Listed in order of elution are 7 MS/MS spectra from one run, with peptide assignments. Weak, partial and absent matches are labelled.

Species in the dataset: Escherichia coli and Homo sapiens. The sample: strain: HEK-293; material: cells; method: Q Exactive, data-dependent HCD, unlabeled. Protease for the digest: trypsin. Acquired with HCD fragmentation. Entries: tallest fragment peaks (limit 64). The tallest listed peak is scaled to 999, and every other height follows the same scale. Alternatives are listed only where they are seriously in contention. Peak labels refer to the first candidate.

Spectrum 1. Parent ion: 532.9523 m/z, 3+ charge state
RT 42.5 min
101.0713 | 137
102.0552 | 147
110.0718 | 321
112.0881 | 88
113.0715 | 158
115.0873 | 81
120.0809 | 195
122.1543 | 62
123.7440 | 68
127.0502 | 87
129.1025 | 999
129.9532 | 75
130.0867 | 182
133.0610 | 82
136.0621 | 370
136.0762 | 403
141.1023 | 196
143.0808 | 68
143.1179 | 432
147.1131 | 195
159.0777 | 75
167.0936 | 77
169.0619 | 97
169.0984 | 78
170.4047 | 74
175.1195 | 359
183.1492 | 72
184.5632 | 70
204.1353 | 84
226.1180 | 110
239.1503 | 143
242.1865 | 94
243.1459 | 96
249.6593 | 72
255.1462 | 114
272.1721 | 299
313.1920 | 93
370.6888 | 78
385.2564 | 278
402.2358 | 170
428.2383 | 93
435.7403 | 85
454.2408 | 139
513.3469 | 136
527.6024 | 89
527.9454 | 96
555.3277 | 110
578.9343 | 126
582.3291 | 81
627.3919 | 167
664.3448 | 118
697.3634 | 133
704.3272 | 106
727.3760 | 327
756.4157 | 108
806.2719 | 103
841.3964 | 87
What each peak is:
y(1) 175.1195
y(2) 272.1721
y(3) 385.2564
y(4) 513.3469
y(5) 627.3919
y(7)^2 435.7403
b(2) 313.1920
b(4) 555.3277
b(6) 727.3760
y(2)-17 255.1462
a(1) 129.1025
imm. E 102.0552
imm. R-17 112.0881
Proposed peptide: [Carbamidomethyl]-VRIEGDNENKLPR 25% / VRIE[Carbamidomethyl]GDNENKLPR 25% / VRIEGD[Carbamidomethyl]NENKLPR 15%

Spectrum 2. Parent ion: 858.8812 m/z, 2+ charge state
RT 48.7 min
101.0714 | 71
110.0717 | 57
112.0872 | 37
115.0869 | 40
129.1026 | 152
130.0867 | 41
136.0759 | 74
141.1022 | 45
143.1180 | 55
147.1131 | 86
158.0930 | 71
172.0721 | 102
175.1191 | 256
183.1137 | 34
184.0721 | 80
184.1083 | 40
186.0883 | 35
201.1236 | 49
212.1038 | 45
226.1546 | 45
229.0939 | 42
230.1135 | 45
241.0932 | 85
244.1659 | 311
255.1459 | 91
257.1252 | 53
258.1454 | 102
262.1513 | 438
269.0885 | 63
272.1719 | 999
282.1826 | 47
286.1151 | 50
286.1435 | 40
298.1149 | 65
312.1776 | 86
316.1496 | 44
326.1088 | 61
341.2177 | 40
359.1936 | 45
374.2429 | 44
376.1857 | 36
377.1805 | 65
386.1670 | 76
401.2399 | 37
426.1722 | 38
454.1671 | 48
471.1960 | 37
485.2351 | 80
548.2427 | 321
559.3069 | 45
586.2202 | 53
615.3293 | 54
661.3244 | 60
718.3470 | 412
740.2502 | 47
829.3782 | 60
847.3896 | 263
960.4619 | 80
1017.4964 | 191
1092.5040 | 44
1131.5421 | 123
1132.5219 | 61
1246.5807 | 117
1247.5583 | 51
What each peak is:
y(1) 175.1191
y(2) 262.1513
y(3) 377.1805
y(5) 548.2427
y(6) 661.3244
y(7) 718.3470
y(8) 847.3896
y(10) 1017.4964
y(11) 1131.5421
y(12) 1246.5807
b(2) 172.0721
b(3) 229.0939
b(4) 286.1151
b(6) 471.1960
b(7) 586.2202
y(1)-17 158.0930
y(8)-18 829.3782
b(6)-17 454.1671
internal GQ 186.0883
imm. Q 101.0714
imm. R-17 112.0872
Proposed peptide: [Carbamidomethyl]-GGGGGQDNGLEGLGNDSR 55%

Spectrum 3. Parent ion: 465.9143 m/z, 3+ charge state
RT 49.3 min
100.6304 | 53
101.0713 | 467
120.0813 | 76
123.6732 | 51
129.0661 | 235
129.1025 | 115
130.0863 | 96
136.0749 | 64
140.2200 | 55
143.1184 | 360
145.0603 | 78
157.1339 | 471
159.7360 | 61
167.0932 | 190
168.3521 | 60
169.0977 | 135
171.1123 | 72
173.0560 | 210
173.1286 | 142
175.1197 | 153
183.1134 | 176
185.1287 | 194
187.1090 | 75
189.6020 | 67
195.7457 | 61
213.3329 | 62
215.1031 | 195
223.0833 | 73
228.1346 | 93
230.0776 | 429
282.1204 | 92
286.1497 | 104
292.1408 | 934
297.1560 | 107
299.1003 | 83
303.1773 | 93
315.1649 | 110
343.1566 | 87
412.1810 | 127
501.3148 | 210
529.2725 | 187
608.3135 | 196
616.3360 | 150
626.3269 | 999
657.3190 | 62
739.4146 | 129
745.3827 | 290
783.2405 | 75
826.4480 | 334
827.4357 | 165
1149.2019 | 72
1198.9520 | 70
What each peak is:
y(4) 529.2725
y(5) 626.3269
y(6) 739.4146
y(7) 826.4480
b(2) 129.0661
b(3) 228.1346
b(4) 343.1566
b(8) 657.3190
y(1)-18 129.1025
y(1)-17 130.0863
y(5)-18 608.3135
a(2) 101.0713
a(4) 315.1649
internal DGG 230.0776
Proposed peptide: GAVDGGLSIPH[Carbamidomethyl]STK 70%

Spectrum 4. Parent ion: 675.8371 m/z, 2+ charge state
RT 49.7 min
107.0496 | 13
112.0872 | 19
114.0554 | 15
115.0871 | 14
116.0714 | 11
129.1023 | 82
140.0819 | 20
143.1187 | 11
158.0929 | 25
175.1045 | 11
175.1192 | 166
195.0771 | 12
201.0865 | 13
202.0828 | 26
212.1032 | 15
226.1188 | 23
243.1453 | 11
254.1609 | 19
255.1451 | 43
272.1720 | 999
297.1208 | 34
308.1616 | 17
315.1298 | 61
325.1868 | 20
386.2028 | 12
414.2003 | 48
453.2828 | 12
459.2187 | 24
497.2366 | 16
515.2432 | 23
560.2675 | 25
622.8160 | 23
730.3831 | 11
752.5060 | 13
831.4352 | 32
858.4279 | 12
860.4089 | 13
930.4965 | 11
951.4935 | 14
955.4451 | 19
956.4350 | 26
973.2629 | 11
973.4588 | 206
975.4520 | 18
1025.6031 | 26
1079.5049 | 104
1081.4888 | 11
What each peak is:
y(1) 175.1192
y(2) 272.1720
y(6) 730.3831
y(7) 831.4352
y(8) 930.4965
y(1)-17 158.0929
y(2)-18 254.1609
y(2)-17 255.1451
internal SN 202.0828
internal NK 243.1453
internal NKTD 459.2187
imm. R-17 112.0872
Proposed peptide: M[Oxidation]ASNVTNKTDPR picked at isotope +1 65%

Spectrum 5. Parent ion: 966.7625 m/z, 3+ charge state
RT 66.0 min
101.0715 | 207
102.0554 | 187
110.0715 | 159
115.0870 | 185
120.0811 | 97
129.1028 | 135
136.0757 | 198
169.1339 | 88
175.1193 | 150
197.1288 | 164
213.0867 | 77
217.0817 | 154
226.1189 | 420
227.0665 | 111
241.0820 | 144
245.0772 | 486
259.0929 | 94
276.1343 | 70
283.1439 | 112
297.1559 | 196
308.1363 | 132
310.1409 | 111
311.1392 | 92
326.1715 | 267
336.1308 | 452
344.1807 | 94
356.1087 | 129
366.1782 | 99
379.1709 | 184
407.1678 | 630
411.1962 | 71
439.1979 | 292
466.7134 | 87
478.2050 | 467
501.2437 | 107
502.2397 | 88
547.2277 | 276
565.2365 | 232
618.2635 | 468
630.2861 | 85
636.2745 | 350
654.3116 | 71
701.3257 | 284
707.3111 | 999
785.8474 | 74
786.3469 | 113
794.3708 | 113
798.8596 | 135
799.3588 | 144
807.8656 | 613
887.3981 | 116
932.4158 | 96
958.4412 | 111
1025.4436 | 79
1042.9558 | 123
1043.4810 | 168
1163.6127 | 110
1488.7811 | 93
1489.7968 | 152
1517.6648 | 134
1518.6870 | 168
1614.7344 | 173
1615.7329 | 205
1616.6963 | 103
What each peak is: none made
Proposed peptide: not identified

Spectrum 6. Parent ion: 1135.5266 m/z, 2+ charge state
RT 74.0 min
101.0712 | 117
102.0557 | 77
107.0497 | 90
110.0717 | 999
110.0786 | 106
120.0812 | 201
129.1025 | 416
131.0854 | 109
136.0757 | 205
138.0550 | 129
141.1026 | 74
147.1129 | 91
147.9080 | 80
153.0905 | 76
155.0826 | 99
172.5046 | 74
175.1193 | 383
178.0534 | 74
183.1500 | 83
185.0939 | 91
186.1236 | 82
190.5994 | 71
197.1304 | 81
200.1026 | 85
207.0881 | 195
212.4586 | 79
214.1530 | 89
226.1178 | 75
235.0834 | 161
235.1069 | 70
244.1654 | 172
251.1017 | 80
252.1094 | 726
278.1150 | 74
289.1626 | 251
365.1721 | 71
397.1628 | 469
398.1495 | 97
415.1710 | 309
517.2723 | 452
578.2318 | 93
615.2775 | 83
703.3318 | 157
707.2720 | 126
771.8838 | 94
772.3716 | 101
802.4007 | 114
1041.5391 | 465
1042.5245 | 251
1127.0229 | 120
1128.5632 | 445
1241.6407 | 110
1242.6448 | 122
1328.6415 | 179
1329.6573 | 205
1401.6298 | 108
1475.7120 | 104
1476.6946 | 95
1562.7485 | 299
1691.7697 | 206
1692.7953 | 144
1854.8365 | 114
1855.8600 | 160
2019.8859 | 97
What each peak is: none made
Proposed peptide: not identified

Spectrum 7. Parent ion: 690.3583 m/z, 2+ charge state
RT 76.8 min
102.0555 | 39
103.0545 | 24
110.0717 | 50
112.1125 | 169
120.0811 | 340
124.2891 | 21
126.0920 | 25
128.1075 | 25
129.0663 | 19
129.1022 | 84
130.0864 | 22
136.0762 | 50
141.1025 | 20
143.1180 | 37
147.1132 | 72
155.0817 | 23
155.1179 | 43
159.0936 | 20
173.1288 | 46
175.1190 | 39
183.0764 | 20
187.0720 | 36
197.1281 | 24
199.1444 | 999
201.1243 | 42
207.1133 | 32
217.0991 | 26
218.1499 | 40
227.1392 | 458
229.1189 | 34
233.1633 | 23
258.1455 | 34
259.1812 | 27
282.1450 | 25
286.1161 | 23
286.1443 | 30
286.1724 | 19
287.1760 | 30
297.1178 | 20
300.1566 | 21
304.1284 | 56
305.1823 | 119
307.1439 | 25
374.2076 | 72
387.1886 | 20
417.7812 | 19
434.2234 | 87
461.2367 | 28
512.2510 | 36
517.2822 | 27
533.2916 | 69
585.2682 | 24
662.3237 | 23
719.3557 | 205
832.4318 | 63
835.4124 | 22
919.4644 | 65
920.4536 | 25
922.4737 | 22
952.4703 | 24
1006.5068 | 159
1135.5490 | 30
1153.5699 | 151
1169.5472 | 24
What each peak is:
y(1) 147.1132
y(2) 218.1499
y(3) 305.1823
y(4) 434.2234
y(5) 533.2916
y(6) 662.3237
y(7) 719.3557
y(8) 832.4318
y(9) 919.4644
y(10) 1006.5068
y(11) 1153.5699
b(2) 227.1392
b(3) 374.2076
b(4) 461.2367
y(1)-18 129.1022
y(1)-17 130.0864
y(2)-17 201.1243
y(3)-18 287.1760
y(11)-18 1135.5490
a(2) 199.1444
internal GE 187.0720
internal EV 229.1189
internal SIG 258.1455
internal IGE-18 282.1450
internal IGE 300.1566
internal SIGE 387.1886
imm. E 102.0555
imm. F 120.0811
Proposed peptide: [Delta:H(2)C(2)]-SLFSSIGEVESAK 75%